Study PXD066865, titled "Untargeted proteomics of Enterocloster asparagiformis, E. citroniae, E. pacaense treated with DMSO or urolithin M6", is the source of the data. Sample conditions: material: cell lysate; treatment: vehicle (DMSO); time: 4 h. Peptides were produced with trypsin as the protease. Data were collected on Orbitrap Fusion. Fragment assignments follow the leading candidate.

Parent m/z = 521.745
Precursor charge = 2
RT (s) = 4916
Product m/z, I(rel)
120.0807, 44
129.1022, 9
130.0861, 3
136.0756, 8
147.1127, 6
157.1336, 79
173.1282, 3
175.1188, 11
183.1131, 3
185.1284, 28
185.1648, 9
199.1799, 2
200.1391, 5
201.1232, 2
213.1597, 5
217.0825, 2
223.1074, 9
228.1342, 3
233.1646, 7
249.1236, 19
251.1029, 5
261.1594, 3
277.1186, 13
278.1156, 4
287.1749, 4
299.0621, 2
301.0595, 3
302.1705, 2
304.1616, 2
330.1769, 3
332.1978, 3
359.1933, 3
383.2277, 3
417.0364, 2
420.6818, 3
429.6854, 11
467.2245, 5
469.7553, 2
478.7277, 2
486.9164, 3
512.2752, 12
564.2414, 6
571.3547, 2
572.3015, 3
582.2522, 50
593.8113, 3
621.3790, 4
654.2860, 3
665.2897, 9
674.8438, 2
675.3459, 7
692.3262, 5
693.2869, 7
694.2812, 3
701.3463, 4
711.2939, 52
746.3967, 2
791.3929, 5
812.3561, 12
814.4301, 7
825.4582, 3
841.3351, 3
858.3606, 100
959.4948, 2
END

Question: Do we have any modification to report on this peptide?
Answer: Yes, this peptide has formylation on S5.

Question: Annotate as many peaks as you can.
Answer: imm F = 120.0807 | imm Y = 136.0756 | a2 = 157.1336 | y1 = 175.1188 | b2 = 185.1284 | int LF-CO = 233.1646 | int FE-CO = 249.1236 | int LF = 261.1594 | int FE = 277.1186 | y2 = 304.1616 | b3 = 332.1978 | y6-H2O++ = 420.6818 | y6++ = 429.6854 | y3 = 467.2245 | y4-H2O = 564.2414 | y4 = 582.2522 | y5-H2O = 693.2869 | y5 = 711.2939 | y6-NH3 = 841.3351 | y6 = 858.3606

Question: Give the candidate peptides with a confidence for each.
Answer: ALFES(+27.99)YER
Probability: 0.90
Lower-ranked matches: none

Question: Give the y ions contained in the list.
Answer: y1, y2, y3, y4, y5 and y6.

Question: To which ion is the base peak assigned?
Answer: The ion y6 gives the peak at m/z 858.3606; it corresponds to the last 6 residues (FESYER), charge 1+.

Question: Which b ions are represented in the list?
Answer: b2 and b3.